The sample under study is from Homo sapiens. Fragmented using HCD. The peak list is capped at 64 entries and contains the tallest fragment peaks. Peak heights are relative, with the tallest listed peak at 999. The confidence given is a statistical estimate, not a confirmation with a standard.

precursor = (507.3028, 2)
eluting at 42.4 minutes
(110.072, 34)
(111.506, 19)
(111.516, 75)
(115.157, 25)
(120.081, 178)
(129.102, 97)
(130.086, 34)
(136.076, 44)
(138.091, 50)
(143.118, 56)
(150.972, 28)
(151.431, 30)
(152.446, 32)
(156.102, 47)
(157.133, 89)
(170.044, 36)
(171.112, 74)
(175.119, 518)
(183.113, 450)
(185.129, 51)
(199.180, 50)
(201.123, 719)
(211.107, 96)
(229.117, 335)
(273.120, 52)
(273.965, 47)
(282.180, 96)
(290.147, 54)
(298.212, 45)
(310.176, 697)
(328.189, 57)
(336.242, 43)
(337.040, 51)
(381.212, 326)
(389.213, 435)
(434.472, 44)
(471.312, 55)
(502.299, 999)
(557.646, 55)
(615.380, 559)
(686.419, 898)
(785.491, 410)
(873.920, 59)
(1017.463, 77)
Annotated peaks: y1 (175.119) | y2 (290.147) | y3 (389.213) | y4 (502.299) | y5 (615.380) | y6 (686.419) | y7 (785.491) | b2 (229.117) | b3 (328.189) | y2-NH3 (273.120) | b2-H2O (211.107) | b3-H2O (310.176) | b4-H2O (381.212) | a2 (201.123) | internal VA-CO (143.118) | internal AL-CO (157.133) | internal VA (171.112) | internal AL (185.129) | internal ALL (298.212)
Match: EVVALLVDR
Confidence: 0.99
PTMs: none
Formula: C45H80N12O14
Calculated mass: 1012.5917 Da
Precursor mass error: -0.6 ppm
Matched intensity: 79%
Bonds covered: 7 of 8
Species: Homo sapiens